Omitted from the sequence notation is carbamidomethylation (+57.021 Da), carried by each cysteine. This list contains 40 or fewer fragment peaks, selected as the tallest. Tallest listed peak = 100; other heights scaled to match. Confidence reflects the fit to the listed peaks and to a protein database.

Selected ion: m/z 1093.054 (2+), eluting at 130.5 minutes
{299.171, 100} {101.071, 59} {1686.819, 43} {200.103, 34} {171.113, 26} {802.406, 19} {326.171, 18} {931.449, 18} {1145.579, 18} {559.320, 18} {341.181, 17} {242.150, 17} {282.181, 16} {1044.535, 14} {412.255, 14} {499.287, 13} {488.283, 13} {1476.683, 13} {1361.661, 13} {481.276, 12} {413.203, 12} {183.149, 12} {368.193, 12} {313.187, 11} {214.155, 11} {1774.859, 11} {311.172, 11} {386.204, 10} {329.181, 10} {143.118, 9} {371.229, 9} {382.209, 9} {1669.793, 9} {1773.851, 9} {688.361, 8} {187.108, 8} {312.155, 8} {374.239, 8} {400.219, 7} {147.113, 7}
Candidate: VAQLSPLDSETLENEANNIK (confidence 99%)
Chemical formula: C92H153N25O36
Monoisotopic mass: 2184.0910 Da
Intensity explained: 85%
Backbone bonds with an ion: 15 of 19
Precursor neutral mass: 2184.093 Da
Order not shown by the fragments: V1-A2, P6-L7, S9-E10, N18-I19
Peak identities:
immonium Q 101.071
a_2 143.118
y_1 147.113
b_2 171.113
int(AQ) 200.103
int(QL-CO) 214.155
int(QL) 242.150
b_3 299.171
int(QLS-H2O) 311.172
int(AQL) 313.187
int(PLD) 326.171
int(QLS) 329.181
y_3 374.239
int(AQLS) 400.219
b_4 412.255
int(SPLD) 413.203
b_5-H2O 481.276
y_4 488.283
b_5 499.287
y_5 559.320
y_6 688.361
y_7 802.406
y_8 931.449
y_9 1044.535
y_10 1145.579
y_12 1361.661
y_13 1476.683
y_15-NH3 1669.793
y_15 1686.819
y_16 1773.851
y_16 iso1 1774.859

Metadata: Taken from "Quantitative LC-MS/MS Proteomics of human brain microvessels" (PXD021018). Taxonomy: Homo sapiens. Sample details: material: brain microvessels; extract: tryptic peptides (FASP). Proteolytic enzyme: trypsin. Instrument: Q Exactive HF; fragmentation: HCD.